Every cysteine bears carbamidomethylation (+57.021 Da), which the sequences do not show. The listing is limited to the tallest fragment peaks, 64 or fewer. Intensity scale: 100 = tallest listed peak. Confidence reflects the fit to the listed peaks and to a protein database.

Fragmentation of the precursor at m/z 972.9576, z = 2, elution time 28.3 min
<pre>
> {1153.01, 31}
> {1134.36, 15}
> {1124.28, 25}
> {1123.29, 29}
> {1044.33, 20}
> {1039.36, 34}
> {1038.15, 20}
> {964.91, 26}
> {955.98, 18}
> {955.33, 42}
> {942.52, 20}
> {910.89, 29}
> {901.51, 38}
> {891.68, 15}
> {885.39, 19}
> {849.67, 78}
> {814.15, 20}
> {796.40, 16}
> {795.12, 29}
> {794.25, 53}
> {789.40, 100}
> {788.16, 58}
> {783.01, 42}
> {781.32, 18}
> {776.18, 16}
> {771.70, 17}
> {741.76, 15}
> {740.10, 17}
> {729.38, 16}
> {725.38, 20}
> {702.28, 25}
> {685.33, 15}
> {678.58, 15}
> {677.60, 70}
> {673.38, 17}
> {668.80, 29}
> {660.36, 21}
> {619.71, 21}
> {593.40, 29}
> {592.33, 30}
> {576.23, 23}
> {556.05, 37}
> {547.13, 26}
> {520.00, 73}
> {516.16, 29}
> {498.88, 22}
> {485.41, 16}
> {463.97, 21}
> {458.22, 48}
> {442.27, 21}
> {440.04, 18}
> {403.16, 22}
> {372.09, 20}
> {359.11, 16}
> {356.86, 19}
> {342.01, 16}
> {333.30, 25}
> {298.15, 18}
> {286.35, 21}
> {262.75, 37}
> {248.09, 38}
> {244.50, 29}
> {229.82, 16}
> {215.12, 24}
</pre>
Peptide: RWDQSDLHISDQTDTK
Match confidence: 0.99
Error: +1.7 ppm
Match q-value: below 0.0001
Source protein: TasA anchoring/assembly protein (tapA, P40949)
Order not fixed by the main ion series: R1-D3, Q4-S5, S10-D11, T13-D14, T15-K16
Interpreted peaks:
<pre>
> {1153.01, 31} "unassigned"
> {1134.36, 15} "unassigned"
> {1124.28, 25} "unassigned"
> {1123.29, 29} "unassigned"
> {1044.33, 20} "y9"
> {1039.36, 34} "unassigned"
> {1038.15, 20} "unassigned"
> {964.91, 26} "unassigned"
> {955.98, 18} "unassigned"
> {955.33, 42} "unassigned"
> {942.52, 20} "unassigned"
> {910.89, 29} "unassigned"
> {901.51, 38} "b7"
> {891.68, 15} "unassigned"
> {885.39, 19} "unassigned"
> {849.67, 78} "b14(2+)"
> {814.15, 20} "unassigned"
> {796.40, 16} "unassigned"
> {795.12, 29} "y7 13C"
> {794.25, 53} "y7"
> {789.40, 100} "unassigned"
> {788.16, 58} "b6"
> {783.01, 42} "unassigned"
> {781.32, 18} "unassigned"
> {776.18, 16} "unassigned"
> {771.70, 17} "unassigned"
> {741.76, 15} "unassigned"
> {740.10, 17} "unassigned"
> {729.38, 16} "unassigned"
> {725.38, 20} "unassigned"
> {702.28, 25} "unassigned"
> {685.33, 15} "unassigned"
> {678.58, 15} "unassigned"
> {677.60, 70} "b11(2+)"
> {673.38, 17} "b5"
> {668.80, 29} "unassigned"
> {660.36, 21} "unassigned"
> {619.71, 21} "unassigned"
> {593.40, 29} "unassigned"
> {592.33, 30} "y5"
> {576.23, 23} "unassigned"
> {556.05, 37} "unassigned"
> {547.13, 26} "unassigned"
> {520.00, 73} "b8(2+)"
> {516.16, 29} "unassigned"
> {498.88, 22} "unassigned"
> {485.41, 16} "unassigned"
> {463.97, 21} "y4"
> {458.22, 48} "b3"
> {442.27, 21} "unassigned"
> {440.04, 18} "b3-18"
> {403.16, 22} "unassigned"
> {372.09, 20} "unassigned"
> {359.11, 16} "unassigned"
> {356.86, 19} "unassigned"
> {342.01, 16} "unassigned"
> {333.30, 25} "unassigned"
> {298.15, 18} "unassigned"
> {286.35, 21} "unassigned"
> {262.75, 37} "unassigned"
> {248.09, 38} "y2"
> {244.50, 29} "unassigned"
> {229.82, 16} "unassigned"
> {215.12, 24} "unassigned"
</pre>

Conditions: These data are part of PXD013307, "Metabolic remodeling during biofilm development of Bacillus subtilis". The sample comes from Bacillus subtilis subsp. subtilis NCIB 3610 = ATCC 6051 = DSM 10. Sample details: strain: NCIB 3610; material: pellicle biofilm cells; time: 32 h. The digest was prepared with trypsin. Ion dissociation was performed by HCD. The fragment scans are low resolution (about ±0.5 m/z).